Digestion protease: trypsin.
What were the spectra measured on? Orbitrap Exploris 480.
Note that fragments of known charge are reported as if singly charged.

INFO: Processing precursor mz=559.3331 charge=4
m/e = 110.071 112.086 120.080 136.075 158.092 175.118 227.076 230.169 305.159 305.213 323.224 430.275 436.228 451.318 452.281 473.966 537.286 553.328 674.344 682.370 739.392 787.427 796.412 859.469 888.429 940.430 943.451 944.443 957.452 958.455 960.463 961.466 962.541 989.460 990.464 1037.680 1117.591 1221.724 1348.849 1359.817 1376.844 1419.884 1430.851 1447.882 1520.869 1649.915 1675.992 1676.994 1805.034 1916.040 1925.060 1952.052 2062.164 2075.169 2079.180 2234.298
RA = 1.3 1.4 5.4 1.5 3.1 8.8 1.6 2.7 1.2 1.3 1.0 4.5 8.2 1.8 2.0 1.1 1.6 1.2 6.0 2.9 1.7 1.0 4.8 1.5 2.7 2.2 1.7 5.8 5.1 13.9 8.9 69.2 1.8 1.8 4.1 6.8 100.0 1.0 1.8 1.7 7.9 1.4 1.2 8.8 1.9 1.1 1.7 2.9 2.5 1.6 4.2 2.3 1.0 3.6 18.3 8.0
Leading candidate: (tmtpro)-K(tmtpro)RPVSAEAIDEAIAR
Confidence: 0.90
Other contenders: none found
Modifications: a TMTpro tag on the N-terminus and a TMTpro tag on K1 | Error: -0.3 ppm | Bonds covered: 6 of 14 | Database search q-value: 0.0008 | Precursor neutral mass: 2233.303 Da | Stretches of unproven order: K1-E7, A12-A14
Ions assigned:
imm. R-NH3 112.09
y1-NH3 158.09
y1 175.12
tag ion 305.21
y4 430.28
y6 674.34
y7 787.43
a7 1348.85
b7-NH3 1359.82
b7 1376.84
a8 1419.88
b8-NH3 1430.85
b8 1447.88
b10 1675.99
b10 M+1 1676.99
b11 1805.03
precursor 2234.30